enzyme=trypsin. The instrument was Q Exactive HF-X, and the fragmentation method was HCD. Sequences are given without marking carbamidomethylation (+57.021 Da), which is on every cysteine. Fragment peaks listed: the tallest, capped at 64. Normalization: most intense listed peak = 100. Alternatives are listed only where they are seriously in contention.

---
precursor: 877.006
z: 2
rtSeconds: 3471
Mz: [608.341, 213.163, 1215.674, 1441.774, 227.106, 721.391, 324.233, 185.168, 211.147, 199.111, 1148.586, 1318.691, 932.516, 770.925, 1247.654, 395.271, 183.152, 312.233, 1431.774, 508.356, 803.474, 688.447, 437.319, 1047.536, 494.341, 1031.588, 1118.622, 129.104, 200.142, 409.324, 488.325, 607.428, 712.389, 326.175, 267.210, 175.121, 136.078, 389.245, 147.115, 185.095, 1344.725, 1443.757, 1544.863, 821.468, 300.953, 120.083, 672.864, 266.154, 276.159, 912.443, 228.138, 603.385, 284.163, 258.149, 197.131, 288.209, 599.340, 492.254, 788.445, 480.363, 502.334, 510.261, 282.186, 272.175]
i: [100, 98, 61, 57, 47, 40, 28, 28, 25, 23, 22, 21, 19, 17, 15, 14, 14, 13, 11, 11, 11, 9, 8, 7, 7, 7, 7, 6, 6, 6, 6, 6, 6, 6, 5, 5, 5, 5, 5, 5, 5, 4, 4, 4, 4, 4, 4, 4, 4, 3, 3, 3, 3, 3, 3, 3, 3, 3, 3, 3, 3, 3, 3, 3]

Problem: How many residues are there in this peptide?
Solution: The peptide has 16 residues.

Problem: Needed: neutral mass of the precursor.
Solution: 1751.997 Da, found by subtracting 1.00728 from the m/z and multiplying the difference by 2.

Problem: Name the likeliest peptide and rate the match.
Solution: VLVPEPSVEDTVSILR, 0.99

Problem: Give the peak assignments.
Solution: 175.12 -> y1 | 288.21 -> y2 | 488.33 -> y4 | 688.45 -> y6 | 803.47 -> y7 | 932.52 -> y8 | 1031.59 -> y9 | 1118.62 -> y10 | 1215.67 -> y11 | 608.34 -> y11²⁺ | 1344.73 -> y12 | 672.86 -> y12²⁺ | 1441.77 -> y13 | 721.39 -> y13²⁺ | 770.93 -> y14²⁺ | 213.16 -> b2 | 312.23 -> b3 | 599.34 -> y11-H2O²⁺ | 712.39 -> y13-H2O²⁺ | 185.17 -> a2 | 185.10 -> internal PS | 197.13 -> internal VP | 199.11 -> internal PE-CO | 227.11 -> internal PE | 266.15 -> internal PSV-H2O | 284.16 -> internal PSV | 326.18 -> internal VPE | 510.26 -> internal PEPSV

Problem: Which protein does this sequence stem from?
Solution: Chaperone protein ClpB (clpB, A0A2X0QM83, Brochothrix thermosphacta), residues 335 to 350.

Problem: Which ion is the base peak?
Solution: The ion y11²⁺ accounts for m/z 608.341: the last 11 residues (PSVEDTVSILR), charge 2+.

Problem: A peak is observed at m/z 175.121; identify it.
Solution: The peak at m/z 175.121 is y1: the last residue (R), charge 1+.

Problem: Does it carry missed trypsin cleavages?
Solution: It has none.